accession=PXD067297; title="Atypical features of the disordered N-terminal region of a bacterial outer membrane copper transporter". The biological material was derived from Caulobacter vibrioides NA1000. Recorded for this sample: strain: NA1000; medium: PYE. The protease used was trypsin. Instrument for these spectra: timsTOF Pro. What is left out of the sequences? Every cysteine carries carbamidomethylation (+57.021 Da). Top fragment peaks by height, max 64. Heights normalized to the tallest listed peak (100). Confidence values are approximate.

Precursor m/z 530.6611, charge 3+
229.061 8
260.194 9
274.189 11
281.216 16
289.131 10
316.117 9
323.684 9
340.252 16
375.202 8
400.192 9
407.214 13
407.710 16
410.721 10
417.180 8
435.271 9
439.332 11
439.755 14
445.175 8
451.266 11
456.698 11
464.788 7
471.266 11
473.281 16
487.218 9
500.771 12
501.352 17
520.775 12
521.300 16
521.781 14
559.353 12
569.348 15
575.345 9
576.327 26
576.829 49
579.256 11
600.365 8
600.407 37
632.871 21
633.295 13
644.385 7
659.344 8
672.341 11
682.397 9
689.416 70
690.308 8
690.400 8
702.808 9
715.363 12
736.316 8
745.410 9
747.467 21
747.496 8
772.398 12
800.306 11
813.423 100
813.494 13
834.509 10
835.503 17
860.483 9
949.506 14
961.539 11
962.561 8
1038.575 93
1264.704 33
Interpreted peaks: 473.281 [y5] | 659.344 [y7 +AD] | 813.423 [y9 +PG] | 407.214 [y9^2+] | 471.266 [y10^2+ +K] | 1038.575 [y11 +P] | 576.327 [y12^2+ +L] | 632.871 [y13^2+ +L] | 689.416 [y14^2+ +L] | 439.332 [b4] | 559.353 [b11^2+] | 451.266 [int. PKPGA]
Best match: VLLLLPKPGADGIAGR - secure, 99%
PTMs: none
Monoisotopic mass: 1588.9665 Da
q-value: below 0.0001
Taxon: Caulobacter vibrioides
Neutral mass: 1588.961 Da
Order taken from the database: V1-L2, P8-G9, A10-D11, G12-R16